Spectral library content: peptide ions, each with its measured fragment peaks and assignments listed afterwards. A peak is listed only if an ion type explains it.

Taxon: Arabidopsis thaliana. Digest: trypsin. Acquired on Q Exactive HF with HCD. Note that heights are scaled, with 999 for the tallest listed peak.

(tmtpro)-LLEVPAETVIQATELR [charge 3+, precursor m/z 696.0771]
[
102.055 ... 135 E immonium
141.102 ... 191 internal PA-28
169.097 ... 326 internal PA
175.119 ... 263 y1
229.118 ... 81 internal EV
288.202 ... 221 y2
298.139 ... 279 internal PAE
305.214 ... 130 cleaved tag
399.188 ... 86 internal PAET
418.298 ... 282 b1
518.293 ... 103 y4
531.383 ... 249 b2
589.330 ... 220 y5
632.429 ... 91 a3
660.425 ... 999 b3
700.363 ... 67 y6-17
717.388 ... 299 y6
731.498 ... 103 a4
759.492 ... 991 b4
830.472 ... 508 y7
929.539 ... 135 y8
1030.588 ... 141 y9
1159.631 ... 92 y10
1230.665 ... 71 y11
1327.720 ... 79 y12
]
Posterior probability: 99%

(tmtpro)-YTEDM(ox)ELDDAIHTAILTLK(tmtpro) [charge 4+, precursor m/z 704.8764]
[
102.055 ... 101 E immonium
110.072 ... 262 H immonium
136.076 ... 71 Y immonium
187.144 ... 150 internal LT-28
197.128 ... 59 internal LT-18
215.139 ... 53 internal LT
239.114 ... 66 internal HT
305.214 ... 105 cleaved tag
310.151 ... 44 internal HTA
451.320 ... 999 y1
468.277 ... 151 b1
564.404 ... 355 y2
569.326 ... 101 b2
665.451 ... 244 y3
698.367 ... 136 b3
778.536 ... 81 y4
813.394 ... 302 b4
877.394 ... 60 b12^2+
896.427 ... 53 b5-64
918.919 ... 45 b13-18^2+
927.922 ... 60 b13^2+
954.434 ... 77 b14-18^2+
960.430 ... 49 b5
963.438 ... 61 b14^2+
1089.472 ... 89 b6
1616.730 ... 61 b11
]
Posterior probability: 99%

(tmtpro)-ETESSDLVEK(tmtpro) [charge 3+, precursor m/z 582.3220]
[
102.055 ... 250 E immonium
272.088 ... 77 internal SSD-18
290.098 ... 67 internal SSD
305.214 ... 292 cleaved tag
434.257 ... 296 b1
451.319 ... 732 y1
517.294 ... 86 b2-18
535.305 ... 174 b2
562.352 ... 165 y2-18
580.362 ... 797 y2
636.350 ... 57 a3
664.346 ... 411 b3
679.434 ... 221 y3
733.368 ... 81 b4-18
751.378 ... 102 b4
953.436 ... 999 b6
]
Posterior probability: 99%